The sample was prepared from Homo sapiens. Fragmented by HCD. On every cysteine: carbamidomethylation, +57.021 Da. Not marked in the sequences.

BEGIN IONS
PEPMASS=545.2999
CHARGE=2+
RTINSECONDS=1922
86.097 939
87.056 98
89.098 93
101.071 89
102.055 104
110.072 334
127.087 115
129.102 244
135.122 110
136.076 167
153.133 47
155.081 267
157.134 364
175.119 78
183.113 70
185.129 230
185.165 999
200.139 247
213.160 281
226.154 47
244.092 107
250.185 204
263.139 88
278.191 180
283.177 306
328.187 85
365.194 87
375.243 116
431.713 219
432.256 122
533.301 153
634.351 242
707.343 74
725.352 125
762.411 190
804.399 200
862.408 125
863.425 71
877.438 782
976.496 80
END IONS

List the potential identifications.
LVDQTTGLSR
Estimated confidence: 99%

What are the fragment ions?
- 175.119: y1
- 432.256: y4
- 533.301: y5
- 634.351: y6
- 762.411: y7
- 877.438: y8
- 213.160: b2
- 328.187: b3
- 185.165: a2
- 244.092: int. DQ
- 86.097: immonium L/I
- 101.071: immonium Q